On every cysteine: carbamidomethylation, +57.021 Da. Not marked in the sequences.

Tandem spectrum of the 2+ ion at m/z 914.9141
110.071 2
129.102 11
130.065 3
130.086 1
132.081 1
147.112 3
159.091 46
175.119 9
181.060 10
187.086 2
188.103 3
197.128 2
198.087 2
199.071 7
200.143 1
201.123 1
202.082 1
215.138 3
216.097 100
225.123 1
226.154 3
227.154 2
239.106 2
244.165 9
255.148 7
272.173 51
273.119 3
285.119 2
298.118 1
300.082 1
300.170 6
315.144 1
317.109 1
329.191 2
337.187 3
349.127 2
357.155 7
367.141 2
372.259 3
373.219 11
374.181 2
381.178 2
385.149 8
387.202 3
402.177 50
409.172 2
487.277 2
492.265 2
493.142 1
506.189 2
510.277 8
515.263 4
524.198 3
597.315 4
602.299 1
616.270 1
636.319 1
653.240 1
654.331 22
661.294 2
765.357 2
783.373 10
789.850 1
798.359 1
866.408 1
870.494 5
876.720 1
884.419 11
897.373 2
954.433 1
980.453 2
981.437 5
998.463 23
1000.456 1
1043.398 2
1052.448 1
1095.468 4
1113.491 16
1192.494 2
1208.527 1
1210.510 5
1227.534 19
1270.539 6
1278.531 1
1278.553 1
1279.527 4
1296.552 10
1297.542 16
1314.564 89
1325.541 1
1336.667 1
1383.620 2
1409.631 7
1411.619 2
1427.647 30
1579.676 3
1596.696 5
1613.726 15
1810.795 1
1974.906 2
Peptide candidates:
- SQWISNDNTEGSHTPR - 99%
PTMs: none | Elemental formula: C75H113N25O29 | Calculated monoisotopic mass: 1827.8136 Da | Precursor error: +0.0 ppm | Share of listed intensity explained: 81% | Bonds covered: 14 of 15 | Precursor neutral mass: 1827.814 Da
Fragment assignments: 175.119 y1; 272.173 y2; 373.219 y3; 510.277 y4; 597.315 y5; 654.331 y6; 783.373 y7; 884.419 y8; 998.463 y9; 1113.491 y10; 1227.534 y11; 1314.564 y12; 1427.647 y13; 1613.726 y14; 216.097 b2; 402.177 b3; 515.263 b4; 255.148 y2-NH3; 492.265 y4-H2O; 636.319 y6-H2O; 765.357 y7-H2O; 866.408 y8-H2O; 980.453 y9-H2O; 981.437 y9-NH3; 1210.510 y11-NH3; 1296.552 y12-H2O; 1297.542 y12-NH3; 1409.631 y13-H2O; 1596.696 y14-NH3; 798.359 y14-H2O^2; 198.087 b2-H2O; 199.071 b2-NH3; 385.149 b3-NH3; 188.103 a2; 374.181 a3; 201.123 int(IS); 202.082 int(SN); 300.170 int(WI); 315.144 int(QW); 317.109 int(SND); 387.202 int(WIS); 110.071 imm. H; 159.091 imm. W

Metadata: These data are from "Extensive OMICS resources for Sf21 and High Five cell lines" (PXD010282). Species listed for the study: Spodoptera frugiperda and Trichoplusia ni. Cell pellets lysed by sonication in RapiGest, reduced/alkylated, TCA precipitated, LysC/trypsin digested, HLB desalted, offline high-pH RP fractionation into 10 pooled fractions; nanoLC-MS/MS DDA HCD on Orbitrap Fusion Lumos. The sample: strain: Sf21; material: cells; extract: tryptic peptides, high pH reversed-phase prefractionated; method: MaxQuant Andromeda peak list, HCD FTMS. Protein cleavage by trypsin. Note that fragments of known charge are reported as if singly charged.